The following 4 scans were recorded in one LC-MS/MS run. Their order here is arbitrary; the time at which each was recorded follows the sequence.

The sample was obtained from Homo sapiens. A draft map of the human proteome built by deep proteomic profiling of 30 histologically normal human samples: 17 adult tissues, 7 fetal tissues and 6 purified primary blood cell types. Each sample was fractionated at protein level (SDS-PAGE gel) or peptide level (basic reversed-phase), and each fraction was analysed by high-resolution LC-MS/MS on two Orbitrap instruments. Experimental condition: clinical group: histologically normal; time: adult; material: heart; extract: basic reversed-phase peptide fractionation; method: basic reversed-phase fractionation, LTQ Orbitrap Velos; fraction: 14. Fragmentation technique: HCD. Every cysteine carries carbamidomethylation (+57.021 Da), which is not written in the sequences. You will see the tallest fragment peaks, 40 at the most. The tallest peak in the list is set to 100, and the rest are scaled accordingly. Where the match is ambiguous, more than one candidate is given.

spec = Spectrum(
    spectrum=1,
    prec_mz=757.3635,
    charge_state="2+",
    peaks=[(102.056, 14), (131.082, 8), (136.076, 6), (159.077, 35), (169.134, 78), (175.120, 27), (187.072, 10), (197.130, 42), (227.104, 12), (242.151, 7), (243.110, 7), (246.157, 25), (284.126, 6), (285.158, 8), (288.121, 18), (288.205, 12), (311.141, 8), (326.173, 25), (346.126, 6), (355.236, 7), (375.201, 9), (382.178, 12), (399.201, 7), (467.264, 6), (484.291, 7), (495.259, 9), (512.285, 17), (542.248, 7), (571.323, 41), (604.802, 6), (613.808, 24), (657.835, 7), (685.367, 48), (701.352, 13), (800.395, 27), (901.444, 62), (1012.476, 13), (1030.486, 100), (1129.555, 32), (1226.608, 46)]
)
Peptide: TGEPVETDNPVEAR (prob. 99%)
Peak annotations: imm(E) (102.056), a2 (131.082), b2 (159.077), internal PV-CO (169.134), y1 (175.120), internal GE (187.072), internal PV (197.130), internal EP (227.104), y2 (246.157), internal GEP (284.126), b3 (288.121), internal EPV (326.173), internal ETD (346.126), y3 (375.201), internal PVETD (542.248), y5 (571.323), y11-H2O++ (604.802), y11++ (613.808), y6 (685.367), y7 (800.395), y8 (901.444), y9-H2O (1012.476), y9 (1030.486), y10 (1129.555), y11 (1226.608)
Elution time: 27.3 minutes

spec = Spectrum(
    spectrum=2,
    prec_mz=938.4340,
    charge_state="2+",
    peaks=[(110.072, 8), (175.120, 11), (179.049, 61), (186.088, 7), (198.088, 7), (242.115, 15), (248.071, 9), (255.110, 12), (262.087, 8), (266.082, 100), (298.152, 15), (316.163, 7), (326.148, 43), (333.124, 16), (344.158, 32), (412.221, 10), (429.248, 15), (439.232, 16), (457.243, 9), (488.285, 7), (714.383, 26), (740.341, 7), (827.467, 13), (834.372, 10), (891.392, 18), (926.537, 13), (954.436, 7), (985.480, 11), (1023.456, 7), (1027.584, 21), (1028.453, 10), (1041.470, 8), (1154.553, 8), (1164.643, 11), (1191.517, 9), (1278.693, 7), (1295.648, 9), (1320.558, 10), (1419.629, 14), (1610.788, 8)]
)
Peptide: GGTGAIVEYHGPGVDSISC (prob. 99%)
Peak annotations: imm(H) (110.072), y1 (179.049), b3-H2O (198.088), y2-H2O (248.071), b4-H2O (255.110), y2 (266.082), a5 (316.163), b5-H2O (326.148), b5 (344.158), a6 (429.248), b6-H2O (439.232), b6 (457.243), y8 (834.372), y9 (891.392), b10 (985.480), y10 (1028.453), y11 (1191.517), b14 (1295.648), y12 (1320.558), y13 (1419.629), b17 (1610.788)
Probably co-isolated: TCAYTNHTVLPEALER, 2+, precursor 937.96. Ions: y1 (175.120), b2 (262.087), b3 (333.124), y4 (488.285), y6 (714.383), y7 (827.467), y8 (926.537), y9 (1027.584), y10 (1164.643), y11 (1278.693)
Elution time: 46.8 minutes

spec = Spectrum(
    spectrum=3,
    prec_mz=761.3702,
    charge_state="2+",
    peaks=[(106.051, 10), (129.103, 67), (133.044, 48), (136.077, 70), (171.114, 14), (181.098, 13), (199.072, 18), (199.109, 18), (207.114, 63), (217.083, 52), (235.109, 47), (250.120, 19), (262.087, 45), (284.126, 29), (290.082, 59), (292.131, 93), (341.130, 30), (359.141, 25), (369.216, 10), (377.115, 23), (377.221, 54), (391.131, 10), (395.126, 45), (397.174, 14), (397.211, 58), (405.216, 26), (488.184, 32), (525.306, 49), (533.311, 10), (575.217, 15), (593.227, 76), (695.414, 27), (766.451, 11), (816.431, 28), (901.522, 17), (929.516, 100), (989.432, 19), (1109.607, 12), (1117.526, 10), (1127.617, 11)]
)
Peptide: YAGLKPGELPTCES (prob. 99%)
Peak annotations: y1 (106.051), imm(C(cam)) (133.044), imm(Y) (136.077), internal GL (171.114), internal PT-H2O (181.098), internal PT (199.109), a2 (207.114), y2-H2O (217.083), b2 (235.109), internal TC (262.087), internal PGE (284.126), internal CE (290.082), b3 (292.131), internal PTC-H2O (341.130), internal PTC (359.141), y3-H2O (377.115), a4 (377.221), internal TCE (391.131), y3 (395.126), internal PGEL (397.211), b4 (405.216), internal PTCE (488.184), b5 (533.311), y5-H2O (575.217), y5 (593.227), b8 (816.431), a9 (901.522), b9 (929.516), y9 (989.432), b11-H2O (1109.607), y10 (1117.526), b11 (1127.617)
Elution time: 41.0 minutes

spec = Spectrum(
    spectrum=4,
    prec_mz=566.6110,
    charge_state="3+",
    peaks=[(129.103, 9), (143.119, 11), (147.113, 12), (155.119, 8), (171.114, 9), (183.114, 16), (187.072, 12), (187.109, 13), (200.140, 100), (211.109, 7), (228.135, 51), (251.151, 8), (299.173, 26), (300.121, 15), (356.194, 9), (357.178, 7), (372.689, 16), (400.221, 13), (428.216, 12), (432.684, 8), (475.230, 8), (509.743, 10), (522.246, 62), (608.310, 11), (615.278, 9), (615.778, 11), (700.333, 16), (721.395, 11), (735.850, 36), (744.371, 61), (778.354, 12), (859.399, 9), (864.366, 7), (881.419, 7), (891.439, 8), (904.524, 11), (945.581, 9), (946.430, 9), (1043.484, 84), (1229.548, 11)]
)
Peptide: NLAGIGEPSDPSEHFK (prob. 99%)
Peak annotations: y1-H2O (129.103), internal GI-CO (143.119), y1 (147.113), internal GI (171.114), internal GE (187.072), a2 (200.140), b2-NH3 (211.109), b2 (228.135), b3 (299.173), internal PSD (300.121), b4 (356.194), internal GIGE (357.178), y6++ (372.689), y9++ (522.246), y11++ (615.278), y11++ iso1 (615.778), y13++ (700.333), y14++ (735.850), y6 (744.371), y7 (859.399), y8 (946.430), y9 (1043.484), y11 (1229.548)
Elution time: 42.3 minutes